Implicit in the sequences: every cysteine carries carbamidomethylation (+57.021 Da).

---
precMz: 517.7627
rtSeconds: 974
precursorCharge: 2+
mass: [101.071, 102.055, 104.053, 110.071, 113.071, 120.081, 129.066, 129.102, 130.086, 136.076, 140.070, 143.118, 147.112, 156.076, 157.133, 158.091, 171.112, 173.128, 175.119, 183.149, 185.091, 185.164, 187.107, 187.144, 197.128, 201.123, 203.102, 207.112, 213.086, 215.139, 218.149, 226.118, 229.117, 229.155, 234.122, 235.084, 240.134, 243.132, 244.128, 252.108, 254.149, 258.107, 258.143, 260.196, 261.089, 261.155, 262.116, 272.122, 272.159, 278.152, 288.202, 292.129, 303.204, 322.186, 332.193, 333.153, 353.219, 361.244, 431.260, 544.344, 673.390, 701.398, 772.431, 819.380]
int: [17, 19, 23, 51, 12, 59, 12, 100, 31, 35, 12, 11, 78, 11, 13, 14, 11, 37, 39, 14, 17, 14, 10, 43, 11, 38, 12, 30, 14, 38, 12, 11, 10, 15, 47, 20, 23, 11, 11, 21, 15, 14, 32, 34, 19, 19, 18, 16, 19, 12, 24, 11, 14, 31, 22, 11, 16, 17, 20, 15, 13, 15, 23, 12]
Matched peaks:
| m/z | ion |
|---|---|
| 129.102 | y1-H2O |
| 147.112 | y1 |
| 130.086 | y1-NH3 |
| 104.053 | immonium M |
| 332.193 | y3 |
| 431.260 | y4 |
| 102.055 | a1 |
| 261.155 | y2 |
| 544.344 | y5 |
| 213.086 | b2-H2O |
| 673.390 | y6 |
| 203.102 | a2 |
| 244.128 | y2-NH3 |
Candidates: {"ETMEIVANK": "99%"}
Modifications: none
Chemical formula: C43H75N11O16S
Precursor mass error: -0.5 ppm
Backbone bonds with an ion: 6 of 8

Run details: This sample is of Arabidopsis thaliana origin. Sample conditions: material: anthers; time: flower stage 12-15; genotype: wild type; extract: anti-FLAG immunoprecipitation. Digestion was done with trypsin. Tandem mass spectra were obtained on LTQ by means of HCD fragmentation.